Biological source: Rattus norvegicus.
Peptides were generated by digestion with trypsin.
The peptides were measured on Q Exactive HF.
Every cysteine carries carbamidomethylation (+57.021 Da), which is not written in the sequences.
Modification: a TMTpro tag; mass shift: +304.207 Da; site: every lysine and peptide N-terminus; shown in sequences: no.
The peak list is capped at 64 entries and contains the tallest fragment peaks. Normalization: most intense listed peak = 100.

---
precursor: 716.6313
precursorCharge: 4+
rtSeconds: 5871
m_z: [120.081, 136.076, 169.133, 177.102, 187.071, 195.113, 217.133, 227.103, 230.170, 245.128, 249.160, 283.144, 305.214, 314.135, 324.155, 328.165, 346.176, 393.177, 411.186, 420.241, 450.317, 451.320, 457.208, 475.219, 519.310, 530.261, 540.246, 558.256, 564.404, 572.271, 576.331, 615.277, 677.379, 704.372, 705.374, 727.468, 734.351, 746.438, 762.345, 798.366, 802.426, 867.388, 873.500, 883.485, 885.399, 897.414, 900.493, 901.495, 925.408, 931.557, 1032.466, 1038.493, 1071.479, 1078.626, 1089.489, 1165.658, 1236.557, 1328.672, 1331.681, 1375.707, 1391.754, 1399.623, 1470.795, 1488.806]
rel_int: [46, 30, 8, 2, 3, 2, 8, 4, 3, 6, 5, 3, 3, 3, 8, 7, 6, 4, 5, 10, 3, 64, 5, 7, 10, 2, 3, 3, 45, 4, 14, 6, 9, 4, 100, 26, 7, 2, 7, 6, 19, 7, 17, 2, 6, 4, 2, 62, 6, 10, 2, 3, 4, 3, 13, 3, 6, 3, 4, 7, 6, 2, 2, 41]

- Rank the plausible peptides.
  {"DVGEPVPFTEPPESFGFYIK": "99%"}

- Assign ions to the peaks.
  120.081 is F immonium, 136.076 is Y immonium, 187.071 is internal-GE, 195.113 is internal-PP, 217.133 is internal-PF-CO, 227.103 is internal-EP, 245.128 is internal-PF, 305.214 is intact tag, 314.135 is internal-PES, 324.155 is internal-EPP, 328.165 is internal-PFT-H2O, 346.176 is internal-PFT, 411.186 is internal-PPES, 420.241 is b1+, 451.320 is y1+, 475.219 is internal-PFTE, 519.310 is b2+, 558.256 is internal-PPESF, 564.404 is y2+, 572.271 is internal-PFTEP, 576.331 is b3+, 615.277 is internal-PPESFG, 677.379 is a4+, 705.374 is b4+, 727.468 is y3+, 802.426 is b5+, 873.500 is a6+, 883.485 is b6-H2O+, 901.495 is b6+, 931.557 is y5+, 1078.626 is y6+, 1165.658 is y7+, 1375.707 is b10+, 1391.754 is y9+, 1470.795 is y10-H2O+, 1488.806 is y10+

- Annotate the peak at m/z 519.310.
  The peak at m/z 519.310 comes from b2+, that is, the first 2 residues (DV), charge 1+.

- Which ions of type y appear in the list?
  y1, y2, y3, y5, y6, y7, y9 and y10.